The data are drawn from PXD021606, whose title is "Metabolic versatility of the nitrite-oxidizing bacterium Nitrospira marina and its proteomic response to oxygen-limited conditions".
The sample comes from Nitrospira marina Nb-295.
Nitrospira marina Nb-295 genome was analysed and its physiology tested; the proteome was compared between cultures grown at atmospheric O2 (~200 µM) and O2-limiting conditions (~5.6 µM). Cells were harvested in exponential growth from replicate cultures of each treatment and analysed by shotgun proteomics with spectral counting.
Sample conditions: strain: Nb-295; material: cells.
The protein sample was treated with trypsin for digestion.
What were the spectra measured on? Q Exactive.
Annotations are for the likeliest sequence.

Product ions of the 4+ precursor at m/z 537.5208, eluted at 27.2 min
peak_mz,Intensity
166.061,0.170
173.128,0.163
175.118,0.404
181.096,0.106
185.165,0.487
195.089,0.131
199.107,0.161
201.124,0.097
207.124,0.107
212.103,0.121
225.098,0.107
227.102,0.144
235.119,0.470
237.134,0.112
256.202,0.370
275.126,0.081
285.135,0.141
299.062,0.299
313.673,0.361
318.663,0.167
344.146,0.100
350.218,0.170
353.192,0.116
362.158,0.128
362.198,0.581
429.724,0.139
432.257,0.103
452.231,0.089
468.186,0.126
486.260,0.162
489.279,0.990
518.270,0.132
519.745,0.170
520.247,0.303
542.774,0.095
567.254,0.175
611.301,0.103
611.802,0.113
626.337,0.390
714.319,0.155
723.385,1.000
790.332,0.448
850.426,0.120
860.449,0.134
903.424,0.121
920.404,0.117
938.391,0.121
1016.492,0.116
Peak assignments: 175.12 (y1) | 432.26 (y4) | 489.28 (y5) | 626.34 (y6) | 313.67 (y6++) | 723.39 (y7) | 362.20 (y7++) | 860.45 (y8) | 542.77 (y10++) | 611.30 (y11++) | 350.22 (b3) | 353.19 (y7-H2O++) | 185.17 (a2) | 173.13 (internal-SI-CO) | 195.09 (internal-HG) | 201.12 (internal-SI) | 207.12 (internal-HP-CO) | 225.10 (internal-HS) | 235.12 (internal-HP) | 237.13 (internal-VH) | 275.13 (internal-HH) | 285.14 (internal-FH) | 344.15 (internal-HSH-H2O) | 362.16 (internal-HSH) | 611.80 (y11++ 13C)
Proposed peptide: LVHGGSEVFHSHHPHGGSIR
Posterior probability: 60%
Also possible: IVHGGSEVFHSHHPHGGSIR, probability 25%
Measured neutral mass: 2146.054 Da